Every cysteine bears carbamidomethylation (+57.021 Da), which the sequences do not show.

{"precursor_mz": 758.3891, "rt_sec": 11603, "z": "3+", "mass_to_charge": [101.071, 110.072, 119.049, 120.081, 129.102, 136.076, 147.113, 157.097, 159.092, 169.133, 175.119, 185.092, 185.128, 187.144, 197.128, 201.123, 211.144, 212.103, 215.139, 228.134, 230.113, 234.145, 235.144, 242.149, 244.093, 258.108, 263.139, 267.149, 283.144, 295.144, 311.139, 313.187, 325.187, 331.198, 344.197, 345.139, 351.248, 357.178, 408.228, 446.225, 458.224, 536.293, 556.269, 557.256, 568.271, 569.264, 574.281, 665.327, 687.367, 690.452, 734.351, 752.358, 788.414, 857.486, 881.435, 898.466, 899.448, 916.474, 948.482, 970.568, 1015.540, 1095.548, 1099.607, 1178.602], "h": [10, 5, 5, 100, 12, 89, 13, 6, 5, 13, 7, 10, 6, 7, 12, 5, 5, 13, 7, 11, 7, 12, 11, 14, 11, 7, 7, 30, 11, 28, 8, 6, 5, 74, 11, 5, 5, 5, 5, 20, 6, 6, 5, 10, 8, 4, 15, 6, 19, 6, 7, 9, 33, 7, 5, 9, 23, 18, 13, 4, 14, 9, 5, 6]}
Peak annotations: {"immonium Q": 101.07, "immonium F": 120.08, "y1-H2O": 129.10, "immonium Y": 136.08, "y1": 147.11, "y3-H2O++": 157.10, "internal PV-CO": 169.13, "internal SP": 185.09, "internal TL-CO": 187.14, "internal PV": 197.13, "internal QT-H2O": 212.10, "internal TL": 215.14, "internal VQ": 228.13, "internal QT": 230.11, "y2": 234.15, "internal YV-CO": 235.14, "internal LQ": 242.15, "internal QD": 244.09, "internal QE": 258.11, "internal YV": 263.14, "a2": 267.15, "internal FY-CO": 283.14, "b2": 295.14, "internal FY": 311.14, "y3-H2O": 313.19, "y3": 331.20, "internal PVF": 344.20, "internal QES": 345.14, "internal LQD": 357.18, "b3": 408.23, "y4": 446.23, "internal LQES": 458.22, "y5-H2O": 556.27, "y5-NH3": 557.26, "y5": 574.28, "b5": 665.33, "y6": 687.37, "b6-H2O": 734.35, "b6": 752.36, "y7": 788.41, "y8-H2O": 898.47, "y8-NH3": 899.45, "y8": 916.47, "b8": 948.48, "y9": 1015.54, "b9": 1095.55, "y10": 1178.60}
Best match: FFLQESPVFYVQTLQDPSK (firm, 99%)
Mods: none; Molecular formula: C108H157N23O31; Error: +1.7 ppm; Matched intensity: 89%; Protein: ATP-binding cassette sub-family C member 11 (ABCC11, Q96J66)

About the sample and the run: Species sampled: Homo sapiens. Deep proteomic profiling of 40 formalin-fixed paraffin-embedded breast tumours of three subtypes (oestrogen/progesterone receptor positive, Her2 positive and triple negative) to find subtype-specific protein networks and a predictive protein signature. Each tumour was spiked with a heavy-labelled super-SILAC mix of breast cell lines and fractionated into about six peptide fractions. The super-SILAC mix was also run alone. Sample details: material: breast tumour tissue (FFPE) spiked with super-SILAC mix. Cleavage enzyme: trypsin. Fragmentation was carried out by HCD.